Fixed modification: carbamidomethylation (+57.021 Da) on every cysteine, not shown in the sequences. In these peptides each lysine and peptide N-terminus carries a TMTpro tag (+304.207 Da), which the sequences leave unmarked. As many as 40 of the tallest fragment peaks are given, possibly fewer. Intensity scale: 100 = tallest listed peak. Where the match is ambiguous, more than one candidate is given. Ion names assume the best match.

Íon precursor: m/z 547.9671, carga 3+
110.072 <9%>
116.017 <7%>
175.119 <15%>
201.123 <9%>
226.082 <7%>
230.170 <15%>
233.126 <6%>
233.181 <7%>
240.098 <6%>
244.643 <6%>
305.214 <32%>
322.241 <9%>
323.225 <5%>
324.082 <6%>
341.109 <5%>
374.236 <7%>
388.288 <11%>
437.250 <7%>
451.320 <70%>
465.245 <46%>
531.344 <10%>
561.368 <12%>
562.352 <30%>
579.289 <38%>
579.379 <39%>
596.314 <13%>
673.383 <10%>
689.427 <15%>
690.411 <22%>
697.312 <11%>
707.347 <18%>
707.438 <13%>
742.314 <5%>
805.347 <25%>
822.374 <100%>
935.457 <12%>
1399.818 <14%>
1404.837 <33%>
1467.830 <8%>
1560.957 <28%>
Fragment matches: y1 +K 451.320 | y2 +Q 579.379 | y3 +Q 707.438 | b1 +C 465.245 | b2 +N 579.289 | b3 +Q 707.347 | b4 +D 822.374 | b5 +L 935.457 | y2-H2O 561.368 | y2-NH3 562.352 | y3-H2O 689.427 | y3-NH3 690.411 | b4-NH3 805.347 | a1 437.250 | whole tag 305.214
Peptide matches:
1. CNQDLQQK | 99%
PTMs: only the fixed ones
Formula: C56[13C]14H118N16[15N]4O22S
Precursor error: -0.4 ppm
Matched intensity: 65%
Bond coverage: 7 of 7
Source protein: carbonyl reductase (NADPH) (LOC103066276, A0A9F2N6T7)
Precursor neutral mass: 1640.879 Da

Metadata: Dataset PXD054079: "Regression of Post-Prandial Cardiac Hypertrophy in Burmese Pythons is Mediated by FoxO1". The specimen is from Python bivittatus. Recorded for this sample: material: heart ventricle tissue; mixed: pooled feeding timepoints (TMT multiplex). Enzyme: trypsin. The instrument in this experiment was Q Exactive HF-X. Processing: isotope clusters collapsed and converted to charge 1; other peaks left as measured.